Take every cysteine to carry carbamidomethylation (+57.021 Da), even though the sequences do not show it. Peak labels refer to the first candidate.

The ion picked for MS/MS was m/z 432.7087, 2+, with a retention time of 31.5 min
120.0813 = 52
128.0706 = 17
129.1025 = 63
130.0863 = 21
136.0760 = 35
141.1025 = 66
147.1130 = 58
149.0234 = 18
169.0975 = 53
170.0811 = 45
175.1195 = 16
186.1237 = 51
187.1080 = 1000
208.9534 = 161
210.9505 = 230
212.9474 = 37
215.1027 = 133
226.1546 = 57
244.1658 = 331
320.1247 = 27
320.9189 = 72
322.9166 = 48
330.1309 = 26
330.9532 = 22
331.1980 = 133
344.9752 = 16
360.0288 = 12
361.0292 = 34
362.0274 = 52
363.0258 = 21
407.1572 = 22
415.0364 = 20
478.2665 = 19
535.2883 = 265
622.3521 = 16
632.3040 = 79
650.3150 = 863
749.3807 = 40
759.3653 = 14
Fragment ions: [(147.11, "y1 +K"), (244.17, "y2 +P"), (331.20, "y3 +S"), (478.27, "y4 +F"), (535.29, "y5 +G"), (650.32, "y6 +D"), (749.38, "y7 +V"), (215.10, "b2 +N[+0.9840]V"), (330.13, "b3 +D"), (129.10, "y1-H2O"), (130.09, "y1-NH3"), (226.15, "y2-H2O"), (632.30, "y6-H2O"), (187.11, "a2"), (320.12, "int. DGF"), (407.16, "int. DGFS"), (120.08, "Imm-F")]
Leading candidate: N[+0.9840]VDGFSPK
Assignment confidence: almost certain
Mods: deamidation on N1 | Chemical formula: C38H57N9O14 | Mass error: +0.4 ppm | Matched intensity: 75% | From protein: CCA tRNA nucleotidyltransferase 1, mitochondrial (TRNT1, Q96Q11) | Position in protein: 284-291 | Measured neutral mass: 863.403 Da | Stretches of unproven order: none

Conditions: This one is from Homo sapiens. Protease: trypsin. Fragmentation = HCD.